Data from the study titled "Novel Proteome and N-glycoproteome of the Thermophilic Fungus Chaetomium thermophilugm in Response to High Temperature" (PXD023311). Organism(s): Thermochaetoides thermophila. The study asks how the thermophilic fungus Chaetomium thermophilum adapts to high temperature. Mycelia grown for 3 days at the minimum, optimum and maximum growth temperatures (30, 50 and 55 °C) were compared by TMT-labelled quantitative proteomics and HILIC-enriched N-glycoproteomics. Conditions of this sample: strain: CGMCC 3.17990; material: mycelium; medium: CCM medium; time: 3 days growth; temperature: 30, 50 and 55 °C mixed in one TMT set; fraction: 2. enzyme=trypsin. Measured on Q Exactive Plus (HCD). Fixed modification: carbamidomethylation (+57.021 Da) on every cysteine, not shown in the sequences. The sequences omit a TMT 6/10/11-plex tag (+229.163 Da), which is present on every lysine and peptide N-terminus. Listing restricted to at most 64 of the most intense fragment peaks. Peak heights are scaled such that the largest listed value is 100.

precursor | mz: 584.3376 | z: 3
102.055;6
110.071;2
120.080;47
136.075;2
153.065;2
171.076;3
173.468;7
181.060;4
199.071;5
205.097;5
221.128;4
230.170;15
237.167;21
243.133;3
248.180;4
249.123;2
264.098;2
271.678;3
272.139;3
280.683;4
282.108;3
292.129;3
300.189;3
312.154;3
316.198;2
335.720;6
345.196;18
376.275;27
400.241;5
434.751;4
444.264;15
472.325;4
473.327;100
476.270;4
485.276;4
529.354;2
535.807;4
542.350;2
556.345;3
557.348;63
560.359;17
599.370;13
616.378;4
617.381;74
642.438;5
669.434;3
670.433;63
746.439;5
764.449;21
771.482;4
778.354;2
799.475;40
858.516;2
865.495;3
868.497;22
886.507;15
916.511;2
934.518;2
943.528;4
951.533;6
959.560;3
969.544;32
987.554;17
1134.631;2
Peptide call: N(+0.98)VLIESTFGSPK - 0.99
Modified residues: deamidation on N1
Molecular formula: C74[13C]8H133N15[15N]2O24
Bond coverage: 11 of 11
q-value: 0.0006
Protein: Mitochondrial heat shock protein 60-like protein (CTHT_0006080, G0RYB3)
Location: 63-74
Protein's organism: Chaetomium thermophilum
Order taken from the database: none
Peak assignments:
102.055;6 "E immonium"
110.071;2 "?"
120.080;47 "F immonium"
136.075;2 "?"
153.065;2 "?"
171.076;3 "?"
173.468;7 "?"
181.060;4 "?"
199.071;5 "?"
205.097;5 "FG internal"
221.128;4 "TF-CO internal"
230.170;15 "whole tag"
237.167;21 "y2++"
243.133;3 "IE internal"
248.180;4 "?"
249.123;2 "TF internal"
264.098;2 "?"
271.678;3 "y3-H2O++"
272.139;3 "?"
280.683;4 "y3++"
282.108;3 "?"
292.129;3 "FGS internal"
300.189;3 "y4-H2O++"
312.154;3 "?"
316.198;2 "?"
335.720;6 "?"
345.196;18 "b1"
376.275;27 "y1"
400.241;5 "?"
434.751;4 "?"
444.264;15 "b2"
472.325;4 "?"
473.327;100 "y2"
476.270;4 "?"
485.276;4 "?"
529.354;2 "a3"
535.807;4 "?"
542.350;2 "y3-H2O"
556.345;3 "?"
557.348;63 "b3"
560.359;17 "y3"
599.370;13 "y4-H2O"
616.378;4 "?"
617.381;74 "y4"
642.438;5 "a4"
669.434;3 "?"
670.433;63 "b4"
746.439;5 "y5-H2O"
764.449;21 "y5"
771.482;4 "a5"
778.354;2 "?"
799.475;40 "b5"
858.516;2 "a6"
865.495;3 "y6"
868.497;22 "b6-H2O"
886.507;15 "b6"
916.511;2 "?"
934.518;2 "y7-H2O"
943.528;4 "?"
951.533;6 "?"
959.560;3 "a7"
969.544;32 "b7-H2O"
987.554;17 "b7"
1134.631;2 "b8"